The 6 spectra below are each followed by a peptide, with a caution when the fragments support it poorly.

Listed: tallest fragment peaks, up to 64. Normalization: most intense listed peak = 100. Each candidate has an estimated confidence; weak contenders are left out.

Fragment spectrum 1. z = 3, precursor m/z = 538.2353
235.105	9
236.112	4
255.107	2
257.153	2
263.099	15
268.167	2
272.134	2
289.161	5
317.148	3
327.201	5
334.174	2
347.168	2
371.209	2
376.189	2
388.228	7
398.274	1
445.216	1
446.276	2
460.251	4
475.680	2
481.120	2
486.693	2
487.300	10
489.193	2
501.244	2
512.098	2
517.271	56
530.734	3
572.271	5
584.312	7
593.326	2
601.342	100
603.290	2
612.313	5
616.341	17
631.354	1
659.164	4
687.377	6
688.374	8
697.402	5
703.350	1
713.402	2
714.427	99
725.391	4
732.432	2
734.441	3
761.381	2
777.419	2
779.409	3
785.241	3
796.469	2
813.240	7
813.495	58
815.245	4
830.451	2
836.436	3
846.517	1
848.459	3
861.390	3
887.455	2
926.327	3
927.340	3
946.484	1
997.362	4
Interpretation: C[Cysteinyl]EC[Carbamidomethyl]FPGLAVGLDGR, probability 0.85
PTMs: cysteinylation on C1 and carbamidomethylation on C3
Molecular formula: C66H105N19O22S3
Calculated mass: 1611.6844 Da
Measured neutral mass: 1611.684 Da
Fragment ions:
y3	347.168
y4	460.251
y5	517.271
y6	616.341
y7	687.377
b3	512.098
b4	659.164
b6	813.240
b7	926.327
b8	997.362
a6	785.241

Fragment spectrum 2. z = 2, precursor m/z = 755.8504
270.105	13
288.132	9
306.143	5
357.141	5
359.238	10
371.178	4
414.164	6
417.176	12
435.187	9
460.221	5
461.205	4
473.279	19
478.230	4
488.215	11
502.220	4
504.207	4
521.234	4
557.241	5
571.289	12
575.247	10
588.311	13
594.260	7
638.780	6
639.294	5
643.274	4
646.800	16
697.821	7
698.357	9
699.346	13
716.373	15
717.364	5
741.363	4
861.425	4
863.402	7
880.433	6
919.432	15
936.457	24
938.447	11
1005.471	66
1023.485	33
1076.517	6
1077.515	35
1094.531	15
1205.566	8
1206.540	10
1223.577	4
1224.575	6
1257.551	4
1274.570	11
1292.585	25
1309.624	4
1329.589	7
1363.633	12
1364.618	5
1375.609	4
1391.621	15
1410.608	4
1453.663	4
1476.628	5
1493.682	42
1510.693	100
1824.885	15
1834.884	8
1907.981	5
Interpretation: FAS[Dehydrated]EASGYQDNIAR, probability 0.45; alternatively FASEAS[Dehydrated]GYQDNIAR, probability 0.25; alternatively FASE[Dehydrated]ASGYQDNIAR, probability 0.15
These differ only in where the modification sits.
Measured neutral mass: 1509.686 Da
Fragment ions (top candidate):
y3	359.238
y4	473.279
y5	588.311
y6	716.373
y8	936.457
y9	1023.485
y10	1094.531
y11	1223.577
y12	1292.585
y12(2+)	646.800
y13	1363.633
b3	288.132
b4	417.176
b5	488.215
b6	575.247
y5-17	571.289
y6-18	698.357
y6-17	699.346
y7-18	861.425
y8-17	919.432
y8-17(2+)	460.221
y9-18	1005.471
y10-18	1076.517
y10-17	1077.515
y11-18	1205.566
y11-17	1206.540
y12-18	1274.570
b6-18	557.241
precursor	1510.693
internal S[Dehydrated]EAS	357.141
y11+i	1224.575

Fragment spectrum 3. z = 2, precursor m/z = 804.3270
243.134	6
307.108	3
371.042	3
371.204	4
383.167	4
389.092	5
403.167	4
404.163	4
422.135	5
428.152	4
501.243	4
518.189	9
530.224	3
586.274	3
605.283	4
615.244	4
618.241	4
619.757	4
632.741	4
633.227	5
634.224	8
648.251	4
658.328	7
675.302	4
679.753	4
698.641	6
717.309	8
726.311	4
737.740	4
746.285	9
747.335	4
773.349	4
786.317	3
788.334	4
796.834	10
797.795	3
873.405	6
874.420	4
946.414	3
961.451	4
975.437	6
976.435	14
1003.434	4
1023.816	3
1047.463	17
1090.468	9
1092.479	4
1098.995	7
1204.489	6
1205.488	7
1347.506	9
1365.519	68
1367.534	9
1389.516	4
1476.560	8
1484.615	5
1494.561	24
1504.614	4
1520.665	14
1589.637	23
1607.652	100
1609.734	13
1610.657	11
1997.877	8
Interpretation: IEC[Carbamidomethyl]DDKGDGSC[Carbamidomethyl]D[Dehydrated]VR, probability 0.35
Measured neutral mass: 1606.639 Da
Fragment ions:
y3	371.204
y9	975.437
y10	1090.468
y11	1205.488
y12	1365.519
y13	1494.561
b2	243.134
b3	403.167
b4	518.189
b5	633.227
y12-18	1347.506
y13-18	1476.560
precursor	1607.652

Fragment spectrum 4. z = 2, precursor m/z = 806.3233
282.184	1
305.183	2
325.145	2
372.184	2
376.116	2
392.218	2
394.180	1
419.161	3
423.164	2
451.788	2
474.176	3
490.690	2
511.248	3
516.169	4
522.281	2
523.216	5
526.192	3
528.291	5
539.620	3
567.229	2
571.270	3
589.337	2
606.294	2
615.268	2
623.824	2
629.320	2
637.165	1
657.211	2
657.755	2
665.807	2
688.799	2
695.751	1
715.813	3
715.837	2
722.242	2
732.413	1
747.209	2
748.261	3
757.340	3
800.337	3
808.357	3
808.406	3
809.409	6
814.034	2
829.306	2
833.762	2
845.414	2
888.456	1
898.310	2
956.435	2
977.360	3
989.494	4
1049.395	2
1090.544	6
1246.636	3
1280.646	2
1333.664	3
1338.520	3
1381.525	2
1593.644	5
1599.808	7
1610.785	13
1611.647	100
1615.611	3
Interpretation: C[Carbamidomethyl]IC[Carbamidomethyl]NSGYEVDSTGK with a sodium ion in place of a proton (+21.982 Da); the site is not settled, probability 0.40
Measured neutral mass: 1610.632 Da
Fragment ions:
y3	305.183
y4	392.218
y7	757.340
y12	1338.520
precursor	1611.647

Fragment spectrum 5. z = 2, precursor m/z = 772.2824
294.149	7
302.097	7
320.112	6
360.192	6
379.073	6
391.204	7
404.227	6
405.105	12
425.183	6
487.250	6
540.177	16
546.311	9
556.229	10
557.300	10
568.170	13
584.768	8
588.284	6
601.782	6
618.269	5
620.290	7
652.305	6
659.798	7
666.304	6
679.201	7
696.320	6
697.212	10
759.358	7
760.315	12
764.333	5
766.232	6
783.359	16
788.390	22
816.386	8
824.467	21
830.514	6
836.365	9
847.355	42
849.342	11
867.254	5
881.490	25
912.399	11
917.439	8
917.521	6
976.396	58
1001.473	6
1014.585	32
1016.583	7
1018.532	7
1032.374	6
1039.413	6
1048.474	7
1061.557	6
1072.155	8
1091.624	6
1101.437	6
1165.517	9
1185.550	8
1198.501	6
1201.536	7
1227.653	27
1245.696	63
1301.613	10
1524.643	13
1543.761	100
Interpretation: CDEGYESGFMMM[Oxidation]K, probability 0.80; alternatively CDEGYESGFMM[Oxidation]MK, probability 0.15
These differ only in where the modification sits.
Measured neutral mass: 1542.550 Da
Fragment ions (top candidate):
y2	294.149
y3	425.183
y4	556.229
y6	760.315
y7	847.355
y8	976.396
b4	405.105
b5	568.170
b6	697.212
y6-64	696.320
y8-64	912.399
b6-18	679.201
b7-18	766.232
a5	540.177
internal DEG	302.097

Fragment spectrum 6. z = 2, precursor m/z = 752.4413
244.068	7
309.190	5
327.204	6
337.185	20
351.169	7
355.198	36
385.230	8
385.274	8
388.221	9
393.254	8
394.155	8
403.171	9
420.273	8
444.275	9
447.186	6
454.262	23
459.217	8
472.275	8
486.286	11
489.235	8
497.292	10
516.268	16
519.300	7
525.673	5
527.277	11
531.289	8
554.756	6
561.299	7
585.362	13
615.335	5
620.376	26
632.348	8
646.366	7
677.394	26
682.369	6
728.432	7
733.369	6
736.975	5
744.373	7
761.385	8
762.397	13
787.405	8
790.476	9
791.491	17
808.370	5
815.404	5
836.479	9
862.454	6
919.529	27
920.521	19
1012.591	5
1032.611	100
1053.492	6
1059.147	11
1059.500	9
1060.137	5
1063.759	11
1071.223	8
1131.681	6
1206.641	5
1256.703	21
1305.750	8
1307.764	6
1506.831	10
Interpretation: VVSSVLQ[Deamidated]LGNIVFK, probability 0.99
PTMs: deamidation on Q7
Molecular formula: C70H118N16O20
Calculated mass: 1502.8708 Da
Measured neutral mass: 1502.868 Da
Fragment ions:
y3	393.254
y5	620.376
y6	677.394
y7	790.476
y8	919.529
y9	1032.611
y10	1131.681
y12	1305.750
b5	472.275
b6	585.362
b4-18	355.198
b5-18	454.262
internal NIV	327.204

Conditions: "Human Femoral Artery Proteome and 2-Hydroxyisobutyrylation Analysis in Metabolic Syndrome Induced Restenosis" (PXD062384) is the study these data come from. Sample origin: Homo sapiens. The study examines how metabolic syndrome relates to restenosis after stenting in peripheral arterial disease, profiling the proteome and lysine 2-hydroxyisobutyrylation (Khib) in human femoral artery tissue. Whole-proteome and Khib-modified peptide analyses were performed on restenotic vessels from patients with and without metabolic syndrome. Digest: trypsin. The spectra were recorded on timsTOF Pro. The software merged each recognised isotope cluster into one peak at charge 1.